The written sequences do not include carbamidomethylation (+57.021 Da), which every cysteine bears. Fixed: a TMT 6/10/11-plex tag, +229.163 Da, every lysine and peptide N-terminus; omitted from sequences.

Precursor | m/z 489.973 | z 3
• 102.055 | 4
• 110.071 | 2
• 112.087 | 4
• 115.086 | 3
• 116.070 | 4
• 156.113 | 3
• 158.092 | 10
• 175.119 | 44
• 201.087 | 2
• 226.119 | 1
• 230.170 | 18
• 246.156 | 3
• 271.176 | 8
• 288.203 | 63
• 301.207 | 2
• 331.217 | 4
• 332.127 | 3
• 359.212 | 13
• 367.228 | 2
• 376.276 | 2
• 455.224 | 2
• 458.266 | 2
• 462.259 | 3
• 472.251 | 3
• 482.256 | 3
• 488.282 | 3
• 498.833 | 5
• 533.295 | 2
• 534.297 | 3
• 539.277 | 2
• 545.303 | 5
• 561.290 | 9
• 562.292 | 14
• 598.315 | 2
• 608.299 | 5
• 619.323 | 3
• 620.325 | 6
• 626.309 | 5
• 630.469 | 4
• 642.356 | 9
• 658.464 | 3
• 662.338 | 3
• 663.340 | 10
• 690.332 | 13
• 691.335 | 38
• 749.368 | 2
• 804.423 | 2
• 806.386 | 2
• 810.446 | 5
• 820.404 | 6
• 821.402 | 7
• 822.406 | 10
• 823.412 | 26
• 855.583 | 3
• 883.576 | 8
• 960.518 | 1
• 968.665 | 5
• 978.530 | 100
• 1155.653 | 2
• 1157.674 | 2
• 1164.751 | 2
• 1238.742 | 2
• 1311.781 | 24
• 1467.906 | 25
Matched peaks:
102.055	imm(E)
112.087	imm(R-NH3)
158.092	y1-NH3
175.119	y1
230.170	tag ion
301.207	b1
455.224	y4-NH3
472.251	y4
498.833	b5^2
630.469	a2
658.464	b2
810.446	y7
855.583	a4
883.576	b4
1164.751	b7
1467.906	parent
Best candidate: AKPQIPAER (90%)
Mods: only the fixed ones
Protein: Ubiquitin carboxyl-terminal hydrolase 8 (USP8, P40818)
Observed mass: 1466.897 Da

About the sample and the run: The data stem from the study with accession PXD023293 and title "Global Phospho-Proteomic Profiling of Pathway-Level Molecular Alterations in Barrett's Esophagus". The sample originates from Homo sapiens. The sample: material: esophageal biopsy; multiplexed: Barrett's esophagus, paired adjacent normal and non-Barrett's control biopsies. The peptides come from proteins digested with trypsin. Spectrometer: Q Exactive HF-X. Multiply charged fragments may be listed at their singly charged m/z, since the data were charge-deconvoluted.